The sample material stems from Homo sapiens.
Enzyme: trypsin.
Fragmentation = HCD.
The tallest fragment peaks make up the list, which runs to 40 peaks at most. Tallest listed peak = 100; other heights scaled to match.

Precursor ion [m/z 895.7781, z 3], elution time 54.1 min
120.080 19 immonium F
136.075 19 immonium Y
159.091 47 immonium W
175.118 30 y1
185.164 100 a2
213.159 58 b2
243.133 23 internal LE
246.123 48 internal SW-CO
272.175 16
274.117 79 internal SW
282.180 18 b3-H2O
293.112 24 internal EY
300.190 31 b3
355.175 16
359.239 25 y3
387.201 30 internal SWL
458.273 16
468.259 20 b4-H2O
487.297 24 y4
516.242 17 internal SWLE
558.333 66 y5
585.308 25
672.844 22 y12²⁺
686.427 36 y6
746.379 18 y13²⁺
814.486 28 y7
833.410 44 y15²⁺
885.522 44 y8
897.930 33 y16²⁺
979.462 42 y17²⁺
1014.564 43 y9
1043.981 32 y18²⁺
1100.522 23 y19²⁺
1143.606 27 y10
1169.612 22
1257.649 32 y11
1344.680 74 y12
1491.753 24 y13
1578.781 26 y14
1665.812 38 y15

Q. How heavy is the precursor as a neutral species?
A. 2684.312 Da, i.e. (m/z − 1.00728) × 3.

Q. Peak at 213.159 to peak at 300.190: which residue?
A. The gap amounts to 87.031; the matching residue is serine (S) at residue mass 87.032.

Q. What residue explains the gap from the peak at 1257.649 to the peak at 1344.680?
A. For a gap of 87.031, the match is serine (S), with residue mass 87.032.

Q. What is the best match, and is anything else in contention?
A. IVSWLEYESSFSNEEAQKAQALR (prob. 99%)

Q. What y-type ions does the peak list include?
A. y1, y3, y4, y5, y6, y7, y8, y9, y10, y11, y12, y13, y14, y15, y16, y17, y18 and y19.

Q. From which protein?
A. Peptidyl-prolyl cis-trans isomerase FKBP4 (FKBP4, Q02790), residues 296 to 318.

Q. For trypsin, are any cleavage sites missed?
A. 1 (after K18).